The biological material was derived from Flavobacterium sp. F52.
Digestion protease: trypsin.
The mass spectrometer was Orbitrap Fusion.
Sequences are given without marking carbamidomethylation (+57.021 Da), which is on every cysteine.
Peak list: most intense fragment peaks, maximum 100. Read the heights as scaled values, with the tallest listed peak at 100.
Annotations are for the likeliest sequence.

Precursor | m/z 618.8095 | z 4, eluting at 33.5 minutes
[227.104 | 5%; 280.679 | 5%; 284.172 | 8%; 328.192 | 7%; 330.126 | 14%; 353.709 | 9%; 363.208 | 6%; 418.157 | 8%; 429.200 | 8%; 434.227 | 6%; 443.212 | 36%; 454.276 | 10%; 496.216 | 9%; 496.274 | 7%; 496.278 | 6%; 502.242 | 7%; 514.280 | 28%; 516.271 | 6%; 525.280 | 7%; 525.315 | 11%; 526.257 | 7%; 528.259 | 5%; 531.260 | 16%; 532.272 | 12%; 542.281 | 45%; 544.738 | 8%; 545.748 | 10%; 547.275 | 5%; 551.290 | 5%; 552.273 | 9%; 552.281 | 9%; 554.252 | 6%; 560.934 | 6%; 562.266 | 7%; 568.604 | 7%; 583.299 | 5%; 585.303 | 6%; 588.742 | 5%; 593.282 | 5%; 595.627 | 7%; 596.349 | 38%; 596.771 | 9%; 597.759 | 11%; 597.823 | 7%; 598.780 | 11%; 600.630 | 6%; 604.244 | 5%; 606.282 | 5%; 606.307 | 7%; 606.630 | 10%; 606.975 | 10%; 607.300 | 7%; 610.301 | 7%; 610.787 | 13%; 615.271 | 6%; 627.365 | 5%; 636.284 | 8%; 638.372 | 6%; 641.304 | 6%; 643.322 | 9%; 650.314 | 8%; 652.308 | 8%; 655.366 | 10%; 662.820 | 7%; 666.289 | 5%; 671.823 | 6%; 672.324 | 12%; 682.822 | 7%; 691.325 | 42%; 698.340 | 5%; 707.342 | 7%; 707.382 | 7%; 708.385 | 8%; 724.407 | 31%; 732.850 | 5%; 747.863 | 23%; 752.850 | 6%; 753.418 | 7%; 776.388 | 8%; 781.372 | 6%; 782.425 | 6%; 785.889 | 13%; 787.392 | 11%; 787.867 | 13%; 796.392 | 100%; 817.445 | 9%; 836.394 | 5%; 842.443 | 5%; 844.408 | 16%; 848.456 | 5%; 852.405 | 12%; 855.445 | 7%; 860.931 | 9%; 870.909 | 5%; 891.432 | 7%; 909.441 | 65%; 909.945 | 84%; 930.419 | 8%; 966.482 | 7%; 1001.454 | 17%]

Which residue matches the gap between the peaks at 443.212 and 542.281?
It works out to 99.069, which fits valine (V) (residue mass 99.068).

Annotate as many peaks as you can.
mz,ion
496.278,y(4)
598.780,y(9)^2
662.820,y(11)^2
691.325,y(12)^2
747.863,y(13)^2
796.392,y(14)^2
531.260,y(14)^3
860.931,y(15)^2
909.441,y(16)^2
606.630,y(16)^3
328.192,b(3)
443.212,b(4)
542.281,b(5)
655.366,b(6)
707.382,b(14)^2
607.300,y(5)-H2O
682.822,y(12)-NH3^2
787.392,y(14)-H2O^2
852.405,y(15)-NH3^2
627.365,a(6)
330.126,internal VDD
429.200,internal VDDV
909.945,y(16)^2 M+1

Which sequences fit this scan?
LVDDVIPEPLGGAHYDRETTFK [90%]

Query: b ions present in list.
b3, b4, b5, b6 and b14.

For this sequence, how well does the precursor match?
Compared with the calculated m/z (618.8156), the error amounts to -9.8 ppm.

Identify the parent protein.
Acetyl-coenzyme A carboxylase carboxyl transferase subunit alpha (accA, A0ABY0M121, Flavobacterium anhuiense), residues 259 to 280.